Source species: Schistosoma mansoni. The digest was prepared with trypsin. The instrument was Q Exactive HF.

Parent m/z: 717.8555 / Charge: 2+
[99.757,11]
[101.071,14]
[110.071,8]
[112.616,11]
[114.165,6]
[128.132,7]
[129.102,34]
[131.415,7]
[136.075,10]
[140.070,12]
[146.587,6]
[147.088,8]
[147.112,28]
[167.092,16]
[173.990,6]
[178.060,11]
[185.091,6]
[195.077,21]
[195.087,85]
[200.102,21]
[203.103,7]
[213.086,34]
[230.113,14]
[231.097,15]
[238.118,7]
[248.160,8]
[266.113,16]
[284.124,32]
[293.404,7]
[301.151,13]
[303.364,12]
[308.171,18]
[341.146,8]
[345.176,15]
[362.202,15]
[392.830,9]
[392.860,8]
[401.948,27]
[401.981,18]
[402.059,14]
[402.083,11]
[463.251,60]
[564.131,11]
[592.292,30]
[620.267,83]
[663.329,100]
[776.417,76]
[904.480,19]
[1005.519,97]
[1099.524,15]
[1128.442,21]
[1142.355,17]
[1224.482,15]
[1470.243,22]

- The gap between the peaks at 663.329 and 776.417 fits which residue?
  Gap 113.088: leucine or isoleucine (L/I), residue mass 113.084.

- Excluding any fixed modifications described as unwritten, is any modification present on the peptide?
  None.

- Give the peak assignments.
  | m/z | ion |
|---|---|
| 147.112 | y1 +K |
| 248.160 | y2 +T |
| 362.202 | y3 +N |
| 463.251 | y4 +T |
| 592.292 | y5 +E |
| 663.329 | y6 +A |
| 776.417 | y7 +L |
| 1005.519 | y9 +TQ |
| 231.097 | b2 +ET |
| 129.102 | y1-H2O |
| 345.176 | y3-NH3 |
| 213.086 | b2-H2O |
| 284.124 | b3-H2O |
| 203.103 | a2 |
| 200.102 | internal-AQ |
| 230.113 | internal-QT |
| 301.151 | internal-TAQ |
| 101.071 | immonium Q |

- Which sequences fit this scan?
  ETAQTQLAETNTK (confidence 99%)

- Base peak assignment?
  At m/z 663.329 the ion is y6, which denotes the last 6 residues (AETNTK), charge 1+.

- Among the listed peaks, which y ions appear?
  y1, y2, y3, y4, y5, y6, y7 and y9.

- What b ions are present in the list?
  b2.